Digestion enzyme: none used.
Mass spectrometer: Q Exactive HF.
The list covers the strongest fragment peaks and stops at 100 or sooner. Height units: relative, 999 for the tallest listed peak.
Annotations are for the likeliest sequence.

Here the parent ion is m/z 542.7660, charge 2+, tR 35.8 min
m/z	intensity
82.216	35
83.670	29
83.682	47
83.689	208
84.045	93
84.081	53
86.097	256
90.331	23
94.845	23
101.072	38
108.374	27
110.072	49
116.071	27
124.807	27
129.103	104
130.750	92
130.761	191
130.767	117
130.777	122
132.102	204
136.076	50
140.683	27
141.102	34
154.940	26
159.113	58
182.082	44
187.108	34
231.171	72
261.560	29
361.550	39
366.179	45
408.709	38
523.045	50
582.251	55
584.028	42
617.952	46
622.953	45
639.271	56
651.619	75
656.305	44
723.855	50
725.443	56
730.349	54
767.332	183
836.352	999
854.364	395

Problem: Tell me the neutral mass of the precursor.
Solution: 1083.517 Da, obtained as 2 × (m/z − 1.00728).

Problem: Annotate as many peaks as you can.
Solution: 132.102: y1 +L | 231.171: y2 +V | 366.179: b3 +VEH | 582.251: b5 +TD | 639.271: b6 +G | 767.332: b7 +Q | 854.364: b8 +S | 836.352: b8-H2O | 159.113: int. SV-CO | 187.108: int. SV | 84.045: immonium E-H2O | 86.097: immonium L/I | 101.072: immonium Q | 110.072: immonium H

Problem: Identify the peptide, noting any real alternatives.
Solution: VEHTDGQSVL 99%

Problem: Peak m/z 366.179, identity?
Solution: The ion b3 accounts for m/z 366.179: the first 3 residues (VEH), charge 1+.